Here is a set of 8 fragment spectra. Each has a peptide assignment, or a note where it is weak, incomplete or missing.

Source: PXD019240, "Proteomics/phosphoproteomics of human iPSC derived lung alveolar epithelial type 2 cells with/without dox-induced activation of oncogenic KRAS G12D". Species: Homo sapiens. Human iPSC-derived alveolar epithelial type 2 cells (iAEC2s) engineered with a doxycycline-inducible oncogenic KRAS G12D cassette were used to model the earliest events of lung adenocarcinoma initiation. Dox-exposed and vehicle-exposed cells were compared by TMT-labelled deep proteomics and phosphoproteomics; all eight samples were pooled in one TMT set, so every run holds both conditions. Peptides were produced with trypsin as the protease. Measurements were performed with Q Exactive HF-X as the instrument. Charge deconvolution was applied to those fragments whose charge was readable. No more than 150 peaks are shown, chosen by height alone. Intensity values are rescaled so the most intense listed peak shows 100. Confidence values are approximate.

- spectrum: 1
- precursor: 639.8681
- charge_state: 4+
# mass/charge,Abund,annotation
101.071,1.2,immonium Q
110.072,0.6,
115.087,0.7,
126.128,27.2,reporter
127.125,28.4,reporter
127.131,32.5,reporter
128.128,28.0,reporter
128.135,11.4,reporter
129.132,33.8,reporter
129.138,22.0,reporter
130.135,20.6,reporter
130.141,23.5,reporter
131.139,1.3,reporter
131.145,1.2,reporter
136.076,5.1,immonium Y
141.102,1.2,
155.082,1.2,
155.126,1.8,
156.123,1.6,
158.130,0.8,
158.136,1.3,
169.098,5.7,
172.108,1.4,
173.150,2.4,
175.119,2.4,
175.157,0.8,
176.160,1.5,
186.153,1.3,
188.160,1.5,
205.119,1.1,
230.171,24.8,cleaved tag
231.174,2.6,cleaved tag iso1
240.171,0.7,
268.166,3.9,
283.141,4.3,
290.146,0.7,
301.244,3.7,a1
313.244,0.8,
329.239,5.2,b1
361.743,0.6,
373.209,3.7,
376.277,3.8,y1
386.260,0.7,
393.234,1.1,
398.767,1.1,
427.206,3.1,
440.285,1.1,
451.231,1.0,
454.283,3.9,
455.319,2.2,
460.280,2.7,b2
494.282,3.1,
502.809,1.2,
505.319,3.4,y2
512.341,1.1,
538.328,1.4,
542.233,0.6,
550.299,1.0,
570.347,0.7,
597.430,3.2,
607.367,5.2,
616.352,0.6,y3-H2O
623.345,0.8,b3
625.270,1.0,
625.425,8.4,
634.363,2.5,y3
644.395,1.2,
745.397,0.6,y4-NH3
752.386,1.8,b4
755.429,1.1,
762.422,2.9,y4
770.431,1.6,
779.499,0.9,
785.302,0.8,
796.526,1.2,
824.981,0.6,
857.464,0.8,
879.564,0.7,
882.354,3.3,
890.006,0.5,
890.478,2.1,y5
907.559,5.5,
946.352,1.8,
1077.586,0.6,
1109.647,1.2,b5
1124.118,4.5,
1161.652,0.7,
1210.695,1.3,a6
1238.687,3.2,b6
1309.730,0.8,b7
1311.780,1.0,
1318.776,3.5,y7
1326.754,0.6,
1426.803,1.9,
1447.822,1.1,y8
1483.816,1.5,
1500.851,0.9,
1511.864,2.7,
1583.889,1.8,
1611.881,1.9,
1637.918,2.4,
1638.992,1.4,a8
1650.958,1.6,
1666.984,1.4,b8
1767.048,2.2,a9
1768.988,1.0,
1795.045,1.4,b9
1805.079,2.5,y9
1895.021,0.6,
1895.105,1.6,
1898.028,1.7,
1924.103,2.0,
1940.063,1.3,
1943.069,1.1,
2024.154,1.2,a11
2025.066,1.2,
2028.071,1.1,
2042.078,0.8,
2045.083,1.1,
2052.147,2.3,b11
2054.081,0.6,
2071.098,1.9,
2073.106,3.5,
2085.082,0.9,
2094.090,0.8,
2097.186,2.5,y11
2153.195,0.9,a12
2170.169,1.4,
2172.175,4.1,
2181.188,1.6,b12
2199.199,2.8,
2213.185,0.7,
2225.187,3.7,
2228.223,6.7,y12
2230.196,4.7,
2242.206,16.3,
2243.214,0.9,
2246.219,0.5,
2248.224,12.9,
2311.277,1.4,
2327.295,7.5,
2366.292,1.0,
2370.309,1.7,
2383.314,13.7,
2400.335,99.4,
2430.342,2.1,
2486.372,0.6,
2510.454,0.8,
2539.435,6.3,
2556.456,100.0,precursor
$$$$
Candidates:
#1 (+229.16)-VMYEK(+229.16)EAK(+229.16)QQEEK(+229.16) (confidence 90%)
Protein: Tubulin-specific chaperone A (TBCA, O75347)
Protein positions: 24-36

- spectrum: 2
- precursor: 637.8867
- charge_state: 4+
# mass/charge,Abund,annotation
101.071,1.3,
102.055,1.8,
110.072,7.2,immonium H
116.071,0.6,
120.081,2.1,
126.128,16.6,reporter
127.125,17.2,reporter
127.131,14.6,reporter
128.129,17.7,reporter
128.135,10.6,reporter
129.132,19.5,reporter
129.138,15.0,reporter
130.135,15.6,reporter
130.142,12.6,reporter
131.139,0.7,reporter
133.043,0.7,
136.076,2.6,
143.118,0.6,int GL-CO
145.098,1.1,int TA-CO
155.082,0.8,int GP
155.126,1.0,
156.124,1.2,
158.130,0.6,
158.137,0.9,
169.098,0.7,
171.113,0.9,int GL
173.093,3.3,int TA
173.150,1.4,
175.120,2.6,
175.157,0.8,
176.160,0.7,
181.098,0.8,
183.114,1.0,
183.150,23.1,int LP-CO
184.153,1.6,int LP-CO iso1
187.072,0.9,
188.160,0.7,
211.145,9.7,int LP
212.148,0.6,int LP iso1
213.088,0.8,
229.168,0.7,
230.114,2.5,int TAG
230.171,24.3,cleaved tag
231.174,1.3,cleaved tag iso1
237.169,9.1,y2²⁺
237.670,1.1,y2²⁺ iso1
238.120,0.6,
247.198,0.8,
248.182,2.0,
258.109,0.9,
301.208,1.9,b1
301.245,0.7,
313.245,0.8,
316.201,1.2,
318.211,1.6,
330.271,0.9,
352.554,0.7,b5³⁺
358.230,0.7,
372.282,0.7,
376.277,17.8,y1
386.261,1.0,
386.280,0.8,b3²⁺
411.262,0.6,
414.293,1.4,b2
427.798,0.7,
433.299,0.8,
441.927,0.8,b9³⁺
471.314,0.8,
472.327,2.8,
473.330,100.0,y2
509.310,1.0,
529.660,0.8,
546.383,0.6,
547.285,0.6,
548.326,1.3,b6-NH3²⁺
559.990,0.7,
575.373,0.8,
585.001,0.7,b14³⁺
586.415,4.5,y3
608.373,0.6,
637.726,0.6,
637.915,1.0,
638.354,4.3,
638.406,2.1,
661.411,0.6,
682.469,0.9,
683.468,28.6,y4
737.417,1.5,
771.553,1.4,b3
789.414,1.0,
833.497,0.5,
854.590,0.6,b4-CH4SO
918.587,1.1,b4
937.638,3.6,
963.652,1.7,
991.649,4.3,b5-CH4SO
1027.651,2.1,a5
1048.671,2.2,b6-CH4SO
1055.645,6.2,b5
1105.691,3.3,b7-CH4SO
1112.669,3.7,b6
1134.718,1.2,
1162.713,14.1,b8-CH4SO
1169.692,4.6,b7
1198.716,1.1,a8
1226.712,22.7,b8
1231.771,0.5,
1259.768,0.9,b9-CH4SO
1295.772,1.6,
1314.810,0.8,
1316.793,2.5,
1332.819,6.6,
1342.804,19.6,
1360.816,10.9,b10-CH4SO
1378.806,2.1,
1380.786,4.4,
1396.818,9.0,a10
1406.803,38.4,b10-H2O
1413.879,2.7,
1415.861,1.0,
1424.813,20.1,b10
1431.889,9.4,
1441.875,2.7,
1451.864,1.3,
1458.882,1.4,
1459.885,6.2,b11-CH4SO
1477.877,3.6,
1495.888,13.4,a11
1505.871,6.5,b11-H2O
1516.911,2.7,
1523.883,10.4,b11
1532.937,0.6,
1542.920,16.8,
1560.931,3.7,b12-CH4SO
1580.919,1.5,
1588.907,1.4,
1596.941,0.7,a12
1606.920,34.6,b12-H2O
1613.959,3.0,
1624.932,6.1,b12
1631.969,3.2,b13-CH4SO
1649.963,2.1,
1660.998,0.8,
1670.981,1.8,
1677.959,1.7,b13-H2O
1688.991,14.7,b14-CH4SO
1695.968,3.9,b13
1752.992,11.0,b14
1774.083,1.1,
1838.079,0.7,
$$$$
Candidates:
#1 (+229.16)-ALK(+229.16)M(+15.99)HGGGPTVTAGLPLPK(+229.16) (confidence 99%)
Protein: C-1-tetrahydrofolate synthase, cytoplasmic (MTHFD1, P11586)
Protein positions: 703-721

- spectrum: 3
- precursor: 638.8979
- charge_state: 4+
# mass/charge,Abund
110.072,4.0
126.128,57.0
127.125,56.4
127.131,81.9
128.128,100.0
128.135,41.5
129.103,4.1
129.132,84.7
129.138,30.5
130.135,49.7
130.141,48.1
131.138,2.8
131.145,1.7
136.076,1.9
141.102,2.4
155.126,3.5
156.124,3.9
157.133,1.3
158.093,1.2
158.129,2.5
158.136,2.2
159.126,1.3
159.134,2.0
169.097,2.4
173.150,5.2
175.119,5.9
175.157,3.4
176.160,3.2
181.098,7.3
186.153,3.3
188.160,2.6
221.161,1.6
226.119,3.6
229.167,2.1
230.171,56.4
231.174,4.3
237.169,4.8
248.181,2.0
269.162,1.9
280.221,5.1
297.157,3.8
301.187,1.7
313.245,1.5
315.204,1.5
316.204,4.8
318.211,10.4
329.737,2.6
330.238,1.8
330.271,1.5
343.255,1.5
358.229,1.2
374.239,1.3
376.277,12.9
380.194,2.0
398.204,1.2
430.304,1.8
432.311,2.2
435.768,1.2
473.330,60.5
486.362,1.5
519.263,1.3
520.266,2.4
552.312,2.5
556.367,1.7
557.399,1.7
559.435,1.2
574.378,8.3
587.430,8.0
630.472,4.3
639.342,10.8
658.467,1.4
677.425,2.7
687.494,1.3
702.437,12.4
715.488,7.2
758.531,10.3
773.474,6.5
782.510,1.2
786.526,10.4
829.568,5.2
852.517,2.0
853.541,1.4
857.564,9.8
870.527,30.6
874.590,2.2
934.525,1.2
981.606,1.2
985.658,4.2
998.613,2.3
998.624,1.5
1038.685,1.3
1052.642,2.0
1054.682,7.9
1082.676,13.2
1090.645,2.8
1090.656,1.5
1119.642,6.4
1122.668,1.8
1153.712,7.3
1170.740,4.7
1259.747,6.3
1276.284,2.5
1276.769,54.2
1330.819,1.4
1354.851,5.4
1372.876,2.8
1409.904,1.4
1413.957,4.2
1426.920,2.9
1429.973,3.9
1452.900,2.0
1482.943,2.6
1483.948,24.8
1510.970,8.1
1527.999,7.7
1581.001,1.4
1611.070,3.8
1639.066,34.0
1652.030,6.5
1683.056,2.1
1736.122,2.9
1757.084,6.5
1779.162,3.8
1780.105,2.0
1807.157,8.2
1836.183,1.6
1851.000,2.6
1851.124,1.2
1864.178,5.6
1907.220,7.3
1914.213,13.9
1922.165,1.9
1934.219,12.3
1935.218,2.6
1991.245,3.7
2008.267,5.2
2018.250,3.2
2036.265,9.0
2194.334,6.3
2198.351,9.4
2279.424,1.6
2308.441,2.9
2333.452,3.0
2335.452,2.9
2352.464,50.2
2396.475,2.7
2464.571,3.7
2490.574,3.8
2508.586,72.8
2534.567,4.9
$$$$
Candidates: unknown

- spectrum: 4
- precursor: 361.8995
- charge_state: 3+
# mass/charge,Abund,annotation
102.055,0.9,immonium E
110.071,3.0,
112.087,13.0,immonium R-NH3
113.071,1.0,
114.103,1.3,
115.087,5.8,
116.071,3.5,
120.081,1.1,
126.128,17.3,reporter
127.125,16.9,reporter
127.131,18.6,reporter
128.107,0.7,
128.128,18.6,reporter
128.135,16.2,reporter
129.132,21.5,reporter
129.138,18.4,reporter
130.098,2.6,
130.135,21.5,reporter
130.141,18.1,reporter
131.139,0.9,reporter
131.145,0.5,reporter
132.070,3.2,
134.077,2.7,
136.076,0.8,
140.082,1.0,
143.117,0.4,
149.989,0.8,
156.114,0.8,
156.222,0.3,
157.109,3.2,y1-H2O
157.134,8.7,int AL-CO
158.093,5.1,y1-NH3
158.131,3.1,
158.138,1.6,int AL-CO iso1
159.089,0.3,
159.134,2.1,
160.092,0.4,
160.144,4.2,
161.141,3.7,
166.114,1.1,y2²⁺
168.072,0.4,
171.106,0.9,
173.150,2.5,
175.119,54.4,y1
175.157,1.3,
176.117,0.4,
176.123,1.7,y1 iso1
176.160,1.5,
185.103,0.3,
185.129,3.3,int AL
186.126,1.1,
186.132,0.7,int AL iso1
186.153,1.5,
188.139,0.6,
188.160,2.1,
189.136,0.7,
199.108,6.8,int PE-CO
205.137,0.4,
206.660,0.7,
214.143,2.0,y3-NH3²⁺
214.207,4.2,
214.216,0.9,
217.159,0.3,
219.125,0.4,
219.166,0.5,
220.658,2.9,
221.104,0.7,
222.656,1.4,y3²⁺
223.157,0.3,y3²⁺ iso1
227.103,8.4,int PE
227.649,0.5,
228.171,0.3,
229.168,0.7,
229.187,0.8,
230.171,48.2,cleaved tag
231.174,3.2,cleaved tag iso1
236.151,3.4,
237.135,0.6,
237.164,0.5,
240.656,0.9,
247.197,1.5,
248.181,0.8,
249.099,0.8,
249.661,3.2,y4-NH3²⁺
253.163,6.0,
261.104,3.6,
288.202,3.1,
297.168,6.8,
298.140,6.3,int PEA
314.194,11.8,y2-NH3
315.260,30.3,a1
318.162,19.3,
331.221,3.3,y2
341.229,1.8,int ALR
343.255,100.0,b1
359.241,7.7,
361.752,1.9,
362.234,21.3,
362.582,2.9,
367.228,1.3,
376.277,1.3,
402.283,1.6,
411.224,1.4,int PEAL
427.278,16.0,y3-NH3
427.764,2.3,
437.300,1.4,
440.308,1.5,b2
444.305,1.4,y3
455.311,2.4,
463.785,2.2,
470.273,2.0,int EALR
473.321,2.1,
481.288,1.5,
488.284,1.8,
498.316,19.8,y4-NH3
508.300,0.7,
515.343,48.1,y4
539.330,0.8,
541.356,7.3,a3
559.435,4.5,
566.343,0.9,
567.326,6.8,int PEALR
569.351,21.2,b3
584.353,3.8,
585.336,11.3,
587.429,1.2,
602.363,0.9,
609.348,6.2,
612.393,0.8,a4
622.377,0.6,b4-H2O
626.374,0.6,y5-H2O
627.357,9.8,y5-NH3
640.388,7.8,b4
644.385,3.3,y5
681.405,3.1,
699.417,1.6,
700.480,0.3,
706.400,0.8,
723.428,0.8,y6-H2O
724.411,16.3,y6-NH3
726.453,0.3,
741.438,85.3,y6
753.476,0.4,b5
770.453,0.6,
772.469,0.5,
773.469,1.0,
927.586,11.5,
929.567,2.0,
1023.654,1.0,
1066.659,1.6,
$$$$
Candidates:
#1 (+229.16)-IPEALRR (confidence 60%)
#2 (+229.16)-IPEAIRR (confidence 30%)

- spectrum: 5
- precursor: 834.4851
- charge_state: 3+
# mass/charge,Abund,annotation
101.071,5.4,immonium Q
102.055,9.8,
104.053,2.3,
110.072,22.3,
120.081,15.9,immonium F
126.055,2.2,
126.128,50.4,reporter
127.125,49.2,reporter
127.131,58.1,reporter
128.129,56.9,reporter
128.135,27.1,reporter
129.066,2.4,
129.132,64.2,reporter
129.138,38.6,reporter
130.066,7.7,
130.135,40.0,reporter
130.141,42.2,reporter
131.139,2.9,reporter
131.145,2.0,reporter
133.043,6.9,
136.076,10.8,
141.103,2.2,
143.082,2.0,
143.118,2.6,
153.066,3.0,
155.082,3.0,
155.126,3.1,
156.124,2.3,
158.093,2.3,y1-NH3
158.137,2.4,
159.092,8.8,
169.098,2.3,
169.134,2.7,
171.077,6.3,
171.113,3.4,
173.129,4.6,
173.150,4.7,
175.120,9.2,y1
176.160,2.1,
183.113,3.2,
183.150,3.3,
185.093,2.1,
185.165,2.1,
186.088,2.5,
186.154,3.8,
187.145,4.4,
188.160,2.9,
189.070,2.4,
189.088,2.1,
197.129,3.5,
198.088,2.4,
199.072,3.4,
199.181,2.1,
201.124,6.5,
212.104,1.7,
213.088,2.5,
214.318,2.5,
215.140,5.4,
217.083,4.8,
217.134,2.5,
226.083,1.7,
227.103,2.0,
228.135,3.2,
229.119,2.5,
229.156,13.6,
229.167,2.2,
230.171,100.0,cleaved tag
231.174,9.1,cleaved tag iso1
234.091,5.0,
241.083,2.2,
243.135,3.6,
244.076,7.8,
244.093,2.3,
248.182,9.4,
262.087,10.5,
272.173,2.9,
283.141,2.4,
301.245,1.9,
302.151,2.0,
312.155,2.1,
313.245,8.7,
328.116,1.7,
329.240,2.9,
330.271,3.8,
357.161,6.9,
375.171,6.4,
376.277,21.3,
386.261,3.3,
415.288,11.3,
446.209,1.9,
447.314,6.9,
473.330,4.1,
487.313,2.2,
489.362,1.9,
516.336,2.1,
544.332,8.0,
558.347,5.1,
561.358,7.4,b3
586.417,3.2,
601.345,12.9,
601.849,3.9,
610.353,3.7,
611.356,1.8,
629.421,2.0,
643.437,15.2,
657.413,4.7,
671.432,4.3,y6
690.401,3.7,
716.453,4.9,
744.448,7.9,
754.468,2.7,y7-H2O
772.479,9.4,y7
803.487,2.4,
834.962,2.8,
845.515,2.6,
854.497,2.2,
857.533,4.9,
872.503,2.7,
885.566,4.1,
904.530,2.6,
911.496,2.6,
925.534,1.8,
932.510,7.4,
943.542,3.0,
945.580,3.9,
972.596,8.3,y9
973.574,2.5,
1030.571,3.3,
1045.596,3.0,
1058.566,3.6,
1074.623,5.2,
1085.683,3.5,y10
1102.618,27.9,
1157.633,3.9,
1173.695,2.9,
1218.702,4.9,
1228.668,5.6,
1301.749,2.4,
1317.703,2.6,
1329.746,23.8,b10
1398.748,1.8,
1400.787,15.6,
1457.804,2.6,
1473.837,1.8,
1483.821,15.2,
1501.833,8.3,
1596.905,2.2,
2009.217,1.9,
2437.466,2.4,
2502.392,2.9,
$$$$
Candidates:
#1 (+229.16)-ALFQLNARDASLLSTAQALLR (confidence 60%)
#2 something unlisted (confidence 40%)

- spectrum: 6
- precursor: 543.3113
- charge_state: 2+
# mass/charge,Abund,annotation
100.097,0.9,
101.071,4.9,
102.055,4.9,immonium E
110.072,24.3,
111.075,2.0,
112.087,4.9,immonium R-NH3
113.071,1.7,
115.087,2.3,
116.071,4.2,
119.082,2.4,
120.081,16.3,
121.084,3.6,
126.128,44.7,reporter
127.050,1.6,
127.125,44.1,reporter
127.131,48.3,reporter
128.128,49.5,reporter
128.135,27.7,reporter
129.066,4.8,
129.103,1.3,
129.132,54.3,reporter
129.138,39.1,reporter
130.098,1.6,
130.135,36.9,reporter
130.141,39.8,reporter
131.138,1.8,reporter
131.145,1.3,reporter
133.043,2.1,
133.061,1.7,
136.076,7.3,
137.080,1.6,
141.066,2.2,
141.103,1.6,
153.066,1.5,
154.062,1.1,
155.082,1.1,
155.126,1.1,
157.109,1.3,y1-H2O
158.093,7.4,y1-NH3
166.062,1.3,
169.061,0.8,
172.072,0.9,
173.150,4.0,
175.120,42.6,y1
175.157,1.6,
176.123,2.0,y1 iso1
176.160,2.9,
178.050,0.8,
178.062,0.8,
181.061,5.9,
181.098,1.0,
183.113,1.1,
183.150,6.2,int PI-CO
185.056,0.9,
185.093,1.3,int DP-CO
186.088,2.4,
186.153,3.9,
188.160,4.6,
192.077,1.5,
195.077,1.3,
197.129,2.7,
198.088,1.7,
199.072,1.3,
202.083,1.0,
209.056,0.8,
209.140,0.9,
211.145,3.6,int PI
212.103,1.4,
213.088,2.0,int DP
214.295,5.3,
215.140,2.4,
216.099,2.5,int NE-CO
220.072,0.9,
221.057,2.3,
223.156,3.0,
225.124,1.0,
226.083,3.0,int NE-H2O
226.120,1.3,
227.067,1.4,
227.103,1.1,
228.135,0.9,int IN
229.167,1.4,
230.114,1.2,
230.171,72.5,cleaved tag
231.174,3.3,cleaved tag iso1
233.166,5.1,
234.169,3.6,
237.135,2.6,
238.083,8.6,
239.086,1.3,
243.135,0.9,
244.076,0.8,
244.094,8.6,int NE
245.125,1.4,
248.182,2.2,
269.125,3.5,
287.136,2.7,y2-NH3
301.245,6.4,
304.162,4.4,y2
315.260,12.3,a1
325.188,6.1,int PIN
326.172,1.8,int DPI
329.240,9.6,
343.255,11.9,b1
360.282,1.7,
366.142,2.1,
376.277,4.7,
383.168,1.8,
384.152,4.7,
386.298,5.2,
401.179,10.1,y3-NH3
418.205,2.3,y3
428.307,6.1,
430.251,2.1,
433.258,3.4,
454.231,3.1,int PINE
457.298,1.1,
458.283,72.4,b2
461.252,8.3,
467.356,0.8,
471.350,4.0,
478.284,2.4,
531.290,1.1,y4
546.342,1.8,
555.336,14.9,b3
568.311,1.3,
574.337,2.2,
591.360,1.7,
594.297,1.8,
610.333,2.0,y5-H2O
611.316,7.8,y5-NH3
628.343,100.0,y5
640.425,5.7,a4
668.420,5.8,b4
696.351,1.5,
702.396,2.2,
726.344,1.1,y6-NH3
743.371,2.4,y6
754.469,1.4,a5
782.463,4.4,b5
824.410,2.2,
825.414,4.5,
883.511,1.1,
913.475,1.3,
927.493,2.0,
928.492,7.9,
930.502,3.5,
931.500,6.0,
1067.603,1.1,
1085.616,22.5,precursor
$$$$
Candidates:
#1 (+229.16)-IDPINER (confidence 75%)
#2 something unlisted (confidence 25%)

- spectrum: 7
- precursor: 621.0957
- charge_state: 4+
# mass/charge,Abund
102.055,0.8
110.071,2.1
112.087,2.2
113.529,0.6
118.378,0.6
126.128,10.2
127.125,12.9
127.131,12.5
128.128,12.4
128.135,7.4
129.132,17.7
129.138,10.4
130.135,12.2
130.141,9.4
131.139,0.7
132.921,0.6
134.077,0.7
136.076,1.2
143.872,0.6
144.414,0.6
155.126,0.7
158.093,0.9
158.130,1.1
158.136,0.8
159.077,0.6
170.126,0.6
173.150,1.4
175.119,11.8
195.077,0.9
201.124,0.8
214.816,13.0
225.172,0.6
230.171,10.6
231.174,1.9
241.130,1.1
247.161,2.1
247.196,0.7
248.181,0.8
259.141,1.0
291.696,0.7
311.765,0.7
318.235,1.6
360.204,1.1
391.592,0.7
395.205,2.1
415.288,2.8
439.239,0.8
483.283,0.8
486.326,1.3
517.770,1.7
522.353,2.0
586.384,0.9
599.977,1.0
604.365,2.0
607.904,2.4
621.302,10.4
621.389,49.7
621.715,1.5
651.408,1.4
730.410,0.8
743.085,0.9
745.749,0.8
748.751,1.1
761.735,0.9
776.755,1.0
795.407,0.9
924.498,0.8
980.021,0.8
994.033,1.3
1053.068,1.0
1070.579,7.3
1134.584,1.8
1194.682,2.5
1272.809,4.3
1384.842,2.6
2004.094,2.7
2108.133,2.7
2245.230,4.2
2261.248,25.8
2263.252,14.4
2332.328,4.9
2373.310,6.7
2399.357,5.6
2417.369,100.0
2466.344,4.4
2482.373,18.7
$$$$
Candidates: no peptide assigned

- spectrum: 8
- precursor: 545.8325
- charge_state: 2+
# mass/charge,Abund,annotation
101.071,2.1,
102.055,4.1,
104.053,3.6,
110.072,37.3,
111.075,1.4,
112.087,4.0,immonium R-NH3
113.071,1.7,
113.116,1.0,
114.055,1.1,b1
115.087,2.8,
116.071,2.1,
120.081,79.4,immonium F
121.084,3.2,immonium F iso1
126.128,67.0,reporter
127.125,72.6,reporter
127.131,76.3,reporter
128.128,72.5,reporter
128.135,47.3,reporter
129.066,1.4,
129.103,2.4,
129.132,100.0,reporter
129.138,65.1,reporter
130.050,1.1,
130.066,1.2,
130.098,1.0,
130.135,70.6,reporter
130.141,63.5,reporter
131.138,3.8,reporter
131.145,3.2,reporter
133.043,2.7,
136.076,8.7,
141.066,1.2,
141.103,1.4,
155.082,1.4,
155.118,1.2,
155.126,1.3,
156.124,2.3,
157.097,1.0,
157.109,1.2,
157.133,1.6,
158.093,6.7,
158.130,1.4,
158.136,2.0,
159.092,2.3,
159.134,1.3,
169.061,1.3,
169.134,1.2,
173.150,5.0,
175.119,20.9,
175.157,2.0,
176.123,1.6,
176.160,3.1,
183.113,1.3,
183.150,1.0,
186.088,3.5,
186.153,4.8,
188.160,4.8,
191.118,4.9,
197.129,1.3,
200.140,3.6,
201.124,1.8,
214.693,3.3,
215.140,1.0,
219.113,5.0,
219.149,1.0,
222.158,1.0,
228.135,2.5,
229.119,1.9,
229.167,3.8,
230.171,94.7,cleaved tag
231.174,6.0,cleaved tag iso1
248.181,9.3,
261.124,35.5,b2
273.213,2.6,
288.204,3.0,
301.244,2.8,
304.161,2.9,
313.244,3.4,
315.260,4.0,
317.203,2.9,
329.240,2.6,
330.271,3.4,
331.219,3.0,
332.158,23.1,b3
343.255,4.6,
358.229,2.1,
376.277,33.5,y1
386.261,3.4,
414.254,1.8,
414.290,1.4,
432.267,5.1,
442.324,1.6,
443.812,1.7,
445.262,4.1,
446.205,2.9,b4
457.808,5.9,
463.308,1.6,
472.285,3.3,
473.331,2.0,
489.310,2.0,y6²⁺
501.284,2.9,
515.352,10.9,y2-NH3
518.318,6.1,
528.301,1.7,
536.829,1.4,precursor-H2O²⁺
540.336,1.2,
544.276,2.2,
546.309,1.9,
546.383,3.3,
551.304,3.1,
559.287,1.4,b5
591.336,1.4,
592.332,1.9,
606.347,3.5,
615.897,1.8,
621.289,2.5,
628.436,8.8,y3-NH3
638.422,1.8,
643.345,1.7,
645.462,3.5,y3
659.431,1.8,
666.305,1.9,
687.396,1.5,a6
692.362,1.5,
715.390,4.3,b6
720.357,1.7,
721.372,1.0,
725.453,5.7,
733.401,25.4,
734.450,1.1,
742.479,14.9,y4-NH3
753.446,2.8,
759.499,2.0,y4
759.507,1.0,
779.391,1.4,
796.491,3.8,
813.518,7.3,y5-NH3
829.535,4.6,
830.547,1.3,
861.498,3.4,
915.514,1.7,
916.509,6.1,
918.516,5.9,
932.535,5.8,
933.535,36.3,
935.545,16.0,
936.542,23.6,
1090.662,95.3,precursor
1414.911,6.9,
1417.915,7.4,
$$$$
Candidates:
#1 (+42.01)-AFANLRK(+229.16) (confidence 50%)
#2 something unlisted (confidence 50%)